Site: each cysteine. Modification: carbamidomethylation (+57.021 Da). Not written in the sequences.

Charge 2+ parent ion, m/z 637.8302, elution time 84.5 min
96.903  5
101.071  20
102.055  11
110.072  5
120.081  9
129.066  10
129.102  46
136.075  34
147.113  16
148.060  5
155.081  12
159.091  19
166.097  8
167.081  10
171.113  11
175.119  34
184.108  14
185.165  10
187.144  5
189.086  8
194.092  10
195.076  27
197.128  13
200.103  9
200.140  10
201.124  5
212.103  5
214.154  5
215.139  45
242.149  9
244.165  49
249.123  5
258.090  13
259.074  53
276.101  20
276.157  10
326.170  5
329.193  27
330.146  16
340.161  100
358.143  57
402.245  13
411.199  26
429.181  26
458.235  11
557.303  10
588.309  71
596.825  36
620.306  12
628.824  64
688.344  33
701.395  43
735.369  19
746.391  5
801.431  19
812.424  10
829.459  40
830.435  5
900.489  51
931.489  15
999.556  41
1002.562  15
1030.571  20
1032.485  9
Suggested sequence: QM(+15.99)VAQLGENIR
Match probability: 99%
Modifications: oxidation on M2
Calculated monoisotopic mass: 1273.6449 Da
Intensity explained: 44%
Bonds covered: 7 of 10
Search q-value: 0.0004
Neutral mass: 1273.646 Da
Assigned peaks:
y5	588.309
p-H2O++	628.824
b3-NH3	358.143
b2-NH3	259.074
y8	900.489
y6	701.395
y9	999.556
y7	829.459
y1	175.119
b4-NH3	429.181
a1	101.071
b2	276.101
b2-H2O	258.090
y3	402.245
VA internal	171.113
Imm-E	102.055
y7-NH3	812.424
AQ internal	200.103
QL internal	242.149
QL-CO internal	214.154
b2-CH4SO	212.103

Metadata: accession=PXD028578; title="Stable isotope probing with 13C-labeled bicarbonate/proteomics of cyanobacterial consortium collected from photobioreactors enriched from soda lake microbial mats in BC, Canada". The specimen is from Phormidium sp. OSCR. Sample conditions: material: cell pellet; treatment: 13C-bicarbonate (2% 13C); setting: stirred photobioreactor, 16:8 h light:dark. Digested with trypsin. These are HCD spectra acquired on Q Exactive.